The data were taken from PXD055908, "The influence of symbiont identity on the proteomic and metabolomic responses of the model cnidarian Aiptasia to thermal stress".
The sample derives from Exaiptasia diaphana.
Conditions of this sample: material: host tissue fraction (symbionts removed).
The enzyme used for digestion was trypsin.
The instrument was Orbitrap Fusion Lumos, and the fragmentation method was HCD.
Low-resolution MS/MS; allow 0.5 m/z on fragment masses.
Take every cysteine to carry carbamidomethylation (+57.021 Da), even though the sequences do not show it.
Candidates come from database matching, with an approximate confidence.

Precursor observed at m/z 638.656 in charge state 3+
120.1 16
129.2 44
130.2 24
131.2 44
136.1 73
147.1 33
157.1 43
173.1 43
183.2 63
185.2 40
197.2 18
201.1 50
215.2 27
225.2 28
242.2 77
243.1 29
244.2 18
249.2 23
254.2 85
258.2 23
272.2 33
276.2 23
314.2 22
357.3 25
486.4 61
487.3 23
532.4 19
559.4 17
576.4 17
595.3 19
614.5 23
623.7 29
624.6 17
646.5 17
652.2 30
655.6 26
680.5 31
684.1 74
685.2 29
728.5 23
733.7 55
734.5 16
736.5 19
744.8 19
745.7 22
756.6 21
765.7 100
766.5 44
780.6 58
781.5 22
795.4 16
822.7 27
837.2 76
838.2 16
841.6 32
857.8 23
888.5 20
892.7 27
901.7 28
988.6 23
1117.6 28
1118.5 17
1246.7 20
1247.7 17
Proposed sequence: LQLAELENDNEIRNDK, probability 99%
Modified residues: none
Formula: C79H132N24O31
Theoretical neutral mass: 1912.9490 Da
Share of listed intensity explained: 25%
Cleavages seen: 9 of 15
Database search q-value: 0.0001
Order taken from the database: L1-Q2, N8-D9, N10-I12, R13-D15
Interpreted peaks: 242.2 -> b_2, 837.2 -> y_14++, 780.6 -> y_13++, 129.2 -> y_1-H2O, 147.1 -> y_1, 680.5 -> y_11++, 623.7 -> y_10++, 1117.6 -> y_9, 225.2 -> b_2-NH3, 888.5 -> y_7, 1246.7 -> y_10, 532.4 -> y_4, 744.8 -> y_12++, 1118.5 -> y_9 M+1, 559.4 -> y_9++, 1247.7 -> y_10 M+1